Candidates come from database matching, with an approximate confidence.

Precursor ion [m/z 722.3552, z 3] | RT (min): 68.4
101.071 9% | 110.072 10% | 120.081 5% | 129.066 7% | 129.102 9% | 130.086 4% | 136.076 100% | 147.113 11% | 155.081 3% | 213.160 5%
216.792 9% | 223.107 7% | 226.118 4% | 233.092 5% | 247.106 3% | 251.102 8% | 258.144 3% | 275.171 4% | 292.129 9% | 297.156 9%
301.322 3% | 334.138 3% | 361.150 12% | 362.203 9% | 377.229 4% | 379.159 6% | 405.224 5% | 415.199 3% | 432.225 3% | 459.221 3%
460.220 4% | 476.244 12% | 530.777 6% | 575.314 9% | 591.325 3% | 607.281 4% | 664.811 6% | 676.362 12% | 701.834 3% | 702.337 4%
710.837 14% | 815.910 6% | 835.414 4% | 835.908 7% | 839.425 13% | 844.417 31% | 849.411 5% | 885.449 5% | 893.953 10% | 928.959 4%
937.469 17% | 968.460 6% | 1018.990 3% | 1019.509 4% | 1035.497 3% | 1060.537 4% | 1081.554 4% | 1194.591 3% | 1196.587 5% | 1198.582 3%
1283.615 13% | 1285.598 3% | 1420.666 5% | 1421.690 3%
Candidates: {"GAYSVGPLHSDLEYTVNSQK": "very strong"}
Modifications: none | Calculated mass: 2164.0437 Da | Precursor mass error: +0.1 ppm | Intensity explained: 81% | Backbone bonds with an ion: 17 of 19 | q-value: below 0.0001 | Protein: BOS complex subunit NOMO1 (Nomo1, Q6GQT9) | Position in protein: 828-847
Annotation:
101.071 9% [a2] | 110.072 10% [H immonium] | 120.081 5% [?] | 129.066 7% [b2] | 129.102 9% [y1-H2O] | 130.086 4% [y1-NH3] | 136.076 100% [Y immonium] | 147.113 11% [y1] | 155.081 3% [int(GP)] | 213.160 5% [?]
216.792 9% [?] | 223.107 7% [int(YS-CO)] | 226.118 4% [?] | 233.092 5% [int(YS-H2O)] | 247.106 3% [?] | 251.102 8% [int(YS)] | 258.144 3% [y2-NH3] | 275.171 4% [y2] | 292.129 9% [b3] | 297.156 9% [?]
301.322 3% [?] | 334.138 3% [?] | 361.150 12% [b4-H2O] | 362.203 9% [y3] | 377.229 4% [?] | 379.159 6% [b4] | 405.224 5% [int(GPLH)] | 415.199 3% [?] | 432.225 3% [?] | 459.221 3% [y4-NH3]
460.220 4% [b5-H2O] | 476.244 12% [y4] | 530.777 6% [?] | 575.314 9% [y5] | 591.325 3% [?] | 607.281 4% [?] | 664.811 6% [?] | 676.362 12% [y6] | 701.834 3% [y12-H2O^2] | 702.337 4% [y12-H2O^2 isotope]
710.837 14% [y12^2] | 815.910 6% [y14^2] | 835.414 4% [y15-H2O^2] | 835.908 7% [y15-NH3^2] | 839.425 13% [y7] | 844.417 31% [y15^2] | 849.411 5% [?] | 885.449 5% [y16-NH3^2] | 893.953 10% [y16^2] | 928.959 4% [y17-NH3^2]
937.469 17% [y17^2] | 968.460 6% [y8] | 1018.990 3% [y18^2] | 1019.509 4% [?] | 1035.497 3% [?] | 1060.537 4% [?] | 1081.554 4% [y9] | 1194.591 3% [?] | 1196.587 5% [y10] | 1198.582 3% [?]
1283.615 13% [y11] | 1285.598 3% [?] | 1420.666 5% [y12] | 1421.690 3% [?]

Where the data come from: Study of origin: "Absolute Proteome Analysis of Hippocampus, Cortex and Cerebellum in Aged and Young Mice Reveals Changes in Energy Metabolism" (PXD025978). The sample was obtained from Mus musculus. Sample conditions: strain: C57BL/10J; extract: SDS lysate, MED FASP LysC and trypsin digest. Proteins were proteolysed with trypsin. Instrument used: Q Exactive HF. Fragmentation used: HCD.